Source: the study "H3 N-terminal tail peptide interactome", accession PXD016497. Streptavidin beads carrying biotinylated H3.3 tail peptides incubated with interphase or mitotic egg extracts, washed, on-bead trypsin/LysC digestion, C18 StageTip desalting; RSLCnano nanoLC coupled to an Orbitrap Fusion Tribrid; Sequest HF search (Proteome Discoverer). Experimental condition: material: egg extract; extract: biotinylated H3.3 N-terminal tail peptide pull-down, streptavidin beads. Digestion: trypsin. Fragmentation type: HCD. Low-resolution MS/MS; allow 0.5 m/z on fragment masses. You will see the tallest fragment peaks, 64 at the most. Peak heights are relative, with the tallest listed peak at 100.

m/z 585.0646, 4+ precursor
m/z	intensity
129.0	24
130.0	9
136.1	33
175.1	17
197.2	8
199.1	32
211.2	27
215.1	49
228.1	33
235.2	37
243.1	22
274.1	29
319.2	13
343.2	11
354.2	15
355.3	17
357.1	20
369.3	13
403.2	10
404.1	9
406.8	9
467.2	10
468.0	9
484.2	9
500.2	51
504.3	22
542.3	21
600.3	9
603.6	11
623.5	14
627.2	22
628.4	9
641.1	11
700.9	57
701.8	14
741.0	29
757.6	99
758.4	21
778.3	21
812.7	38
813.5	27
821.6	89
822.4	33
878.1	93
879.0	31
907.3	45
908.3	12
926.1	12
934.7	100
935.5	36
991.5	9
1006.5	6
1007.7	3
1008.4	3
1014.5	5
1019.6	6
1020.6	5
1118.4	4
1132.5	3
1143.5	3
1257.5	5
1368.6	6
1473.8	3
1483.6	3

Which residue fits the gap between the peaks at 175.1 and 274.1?
A residue mass of 99.1, that of valine (V), matches the observed gap of 99.0.

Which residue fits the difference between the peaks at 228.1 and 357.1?
Here the gap is 129.0, a match for glutamate (E) with its residue mass of 129.0.

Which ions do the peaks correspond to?
y1 (175.1) | b2-NH3 (211.2) | b2 (228.1) | y2 (274.1) | y5^2+ (319.2) | b3 (357.1) | y3 (403.2) | y4 (500.2) | y8^2+ (504.3) | y15^3+ (623.5) | y10^2+ (627.2) | y11^2+ (700.9) | y12^2+ (757.6) | y13^2+ (821.6) | y14^2+ (878.1) | y15^2+ (934.7) | y16^2+ (991.5)

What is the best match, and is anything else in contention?
VQEILLQLFMDRDVHPEVR (0.99)

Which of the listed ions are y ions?
y1, y2, y3, y4, y5, y8, y10, y11, y12, y13, y14, y15 and y16.

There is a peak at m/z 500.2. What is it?
What appears at m/z 500.2 is y4, namely the last 4 residues (PEVR), charge 1+.